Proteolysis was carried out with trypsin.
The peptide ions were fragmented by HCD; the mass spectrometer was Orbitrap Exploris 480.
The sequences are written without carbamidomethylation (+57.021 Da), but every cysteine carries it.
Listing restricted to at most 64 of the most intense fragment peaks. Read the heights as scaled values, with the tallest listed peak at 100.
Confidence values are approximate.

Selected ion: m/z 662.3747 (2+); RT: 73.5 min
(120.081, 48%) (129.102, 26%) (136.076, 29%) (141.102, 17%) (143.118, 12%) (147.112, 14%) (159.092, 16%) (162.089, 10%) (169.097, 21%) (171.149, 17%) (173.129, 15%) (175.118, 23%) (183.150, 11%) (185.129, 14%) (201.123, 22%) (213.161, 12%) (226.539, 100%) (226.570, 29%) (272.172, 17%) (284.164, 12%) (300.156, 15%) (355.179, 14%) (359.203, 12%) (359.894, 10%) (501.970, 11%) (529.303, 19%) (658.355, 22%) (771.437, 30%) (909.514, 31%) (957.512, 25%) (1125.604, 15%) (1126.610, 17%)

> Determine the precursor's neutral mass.
1322.735 Da, from (m/z − 1.00728) × 2.

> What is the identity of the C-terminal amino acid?
Arginine (R)

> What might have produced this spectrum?
VVPAWLEAVPSR (very high, 99%)

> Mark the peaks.
159.092: imm(W)
171.149: a2
175.118: y1
300.156: internal EAV
359.203: y3
529.303: y5
658.355: y6
771.437: y7
957.512: y8
1125.604: y10
1126.610: y10 iso1

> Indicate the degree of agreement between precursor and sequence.
The calculated value is m/z 662.3746, and the resulting error is +0.1 ppm.

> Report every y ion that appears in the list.
y1, y3, y5, y6, y7, y8 and y10.

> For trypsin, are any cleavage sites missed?
No site was missed.